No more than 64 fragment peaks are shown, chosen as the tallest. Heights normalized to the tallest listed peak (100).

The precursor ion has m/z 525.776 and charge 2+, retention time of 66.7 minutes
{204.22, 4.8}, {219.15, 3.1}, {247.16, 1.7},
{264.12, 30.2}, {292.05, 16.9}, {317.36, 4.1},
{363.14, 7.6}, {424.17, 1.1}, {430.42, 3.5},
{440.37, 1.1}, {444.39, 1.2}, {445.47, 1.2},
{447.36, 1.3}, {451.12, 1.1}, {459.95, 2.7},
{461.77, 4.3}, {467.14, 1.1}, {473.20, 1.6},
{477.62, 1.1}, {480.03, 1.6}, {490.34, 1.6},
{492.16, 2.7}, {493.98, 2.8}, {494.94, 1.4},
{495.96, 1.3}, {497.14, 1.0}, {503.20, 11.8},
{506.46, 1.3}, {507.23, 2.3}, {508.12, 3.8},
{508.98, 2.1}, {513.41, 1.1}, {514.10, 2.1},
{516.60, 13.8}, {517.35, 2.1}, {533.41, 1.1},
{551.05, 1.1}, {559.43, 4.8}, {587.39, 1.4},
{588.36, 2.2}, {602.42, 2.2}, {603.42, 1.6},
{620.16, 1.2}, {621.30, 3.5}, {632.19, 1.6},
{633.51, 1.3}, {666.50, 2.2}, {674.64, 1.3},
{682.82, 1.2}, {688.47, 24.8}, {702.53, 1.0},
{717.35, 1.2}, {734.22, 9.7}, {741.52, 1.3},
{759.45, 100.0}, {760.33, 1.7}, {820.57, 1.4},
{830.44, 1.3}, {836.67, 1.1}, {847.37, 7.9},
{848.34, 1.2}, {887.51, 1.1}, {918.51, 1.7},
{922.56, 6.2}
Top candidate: [Carbamidomethyl]-AYAEELLGK, likely, 70%
Matched peaks:
| m/z | ion |
|---|---|
| 204.22 | y2 |
| 264.12 | a2 |
| 292.05 | b2 |
| 317.36 | y3 |
| 363.14 | b3 |
| 430.42 | y4 |
| 461.77 | y8++ |
| 492.16 | b4 |
| 516.60 | parent-H2O++ |
| 559.43 | y5 |
| 621.30 | b5 |
| 688.47 | y6 |
| 734.22 | b6 |
| 759.45 | y7 |
| 760.33 | y7 iso1 |
| 847.37 | b7 |
| 848.34 | b7 iso1 |
| 922.56 | y8 |

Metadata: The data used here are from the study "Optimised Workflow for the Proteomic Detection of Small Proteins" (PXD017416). organism=Bacillus subtilis subsp. subtilis str. 168. Sample details: strain: 168 trp+; material: cells; extract: trypsin digest; method: LTQ Orbitrap Elite, CID. Digestion was done with trypsin. Fragmented by CID. The fragment scans are low resolution (about ±0.5 m/z).